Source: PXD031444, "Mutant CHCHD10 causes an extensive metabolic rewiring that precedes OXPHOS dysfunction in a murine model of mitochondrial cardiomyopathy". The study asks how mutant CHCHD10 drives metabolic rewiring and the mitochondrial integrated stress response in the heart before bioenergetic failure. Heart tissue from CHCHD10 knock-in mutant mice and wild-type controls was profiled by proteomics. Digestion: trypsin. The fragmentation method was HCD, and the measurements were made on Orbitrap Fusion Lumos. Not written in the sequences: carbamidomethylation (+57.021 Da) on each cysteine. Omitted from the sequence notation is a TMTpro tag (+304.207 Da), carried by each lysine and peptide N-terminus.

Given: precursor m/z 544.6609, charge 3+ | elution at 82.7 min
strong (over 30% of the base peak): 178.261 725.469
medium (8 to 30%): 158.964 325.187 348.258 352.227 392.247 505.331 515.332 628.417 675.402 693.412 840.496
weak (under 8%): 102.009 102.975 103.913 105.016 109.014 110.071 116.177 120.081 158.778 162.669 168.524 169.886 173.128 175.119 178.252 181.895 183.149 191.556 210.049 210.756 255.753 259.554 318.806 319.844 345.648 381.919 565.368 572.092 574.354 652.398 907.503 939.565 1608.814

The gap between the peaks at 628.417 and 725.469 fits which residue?
Peak-to-peak difference 97.052; matches proline (P), residue mass 97.053.

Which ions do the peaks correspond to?
175.12 -> y1 +R, 515.33 -> y4 +NIL, 628.42 -> y5 +I, 725.47 -> y6 +P, 840.50 -> y7 +D, 939.57 -> y8 +V, 392.25 -> b1 +S, 505.33 -> b2 +L, 693.41 -> b4 +ST, 907.50 -> b6 +VD, 574.35 -> b3-H2O, 675.40 -> b4-H2O, 325.19 -> internal-PIN

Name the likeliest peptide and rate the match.
SLSTVDPINILR
Confidence: 99%

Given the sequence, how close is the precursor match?
From the calculated m/z, 544.6599, an error of +1.8 ppm follows.